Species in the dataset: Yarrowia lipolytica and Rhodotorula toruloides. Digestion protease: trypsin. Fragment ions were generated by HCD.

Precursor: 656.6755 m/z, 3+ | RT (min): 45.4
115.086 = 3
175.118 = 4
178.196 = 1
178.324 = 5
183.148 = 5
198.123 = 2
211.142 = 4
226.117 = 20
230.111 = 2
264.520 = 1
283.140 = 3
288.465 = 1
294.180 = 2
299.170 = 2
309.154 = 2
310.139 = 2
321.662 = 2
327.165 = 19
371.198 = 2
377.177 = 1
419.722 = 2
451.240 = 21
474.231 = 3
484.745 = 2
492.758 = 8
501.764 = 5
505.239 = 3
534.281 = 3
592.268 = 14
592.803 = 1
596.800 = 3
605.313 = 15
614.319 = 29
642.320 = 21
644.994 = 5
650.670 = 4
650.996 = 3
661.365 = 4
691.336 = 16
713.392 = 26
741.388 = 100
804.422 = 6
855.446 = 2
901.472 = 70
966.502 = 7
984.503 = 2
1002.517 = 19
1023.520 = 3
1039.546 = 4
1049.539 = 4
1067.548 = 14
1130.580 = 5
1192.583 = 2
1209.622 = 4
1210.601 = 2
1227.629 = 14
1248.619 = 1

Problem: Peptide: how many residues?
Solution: 18 residues in total.

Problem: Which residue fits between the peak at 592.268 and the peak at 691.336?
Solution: The gap amounts to 99.068; the matching residue is valine (V) at residue mass 99.068.

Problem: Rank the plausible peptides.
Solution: TRDTPAVPQTPLVSQSDR
Match probability: 99%
Also possible: none in contention

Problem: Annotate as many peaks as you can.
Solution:
741.388	b(7)
901.472	y(8)
614.319	y(11)^2
713.392	a(7)
642.320	b(6)
451.240	y(8)^2
226.117	int PQ
1002.517	y(9)
327.165	int PQT
691.336	y(6)
605.313	y(11)-18^2
592.268	y(5)
1067.548	b(10)
1227.629	y(11)
492.758	y(9)-18^2
966.502	b(9)
804.422	y(7)
1130.580	y(10)
183.148	int PL-28
501.764	y(9)^2
650.670	parent-18^3
1049.539	b(10)-18
211.142	int PL
1039.546	a(10)
1209.622	y(11)-18
175.118	y(1)
505.239	y(4)
474.231	b(4)
650.996	parent-17^3
534.281	b(10)^2
419.722	b(8)^2
198.123	int PQ-28
321.662	b(6)^2
371.198	b(7)^2
1210.601	y(11)-17
309.154	int PQT-18
230.111	int QT
984.503	y(9)-18
377.177	y(3)

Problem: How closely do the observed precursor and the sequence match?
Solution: Expected m/z 656.6763; deviation -1.3 ppm.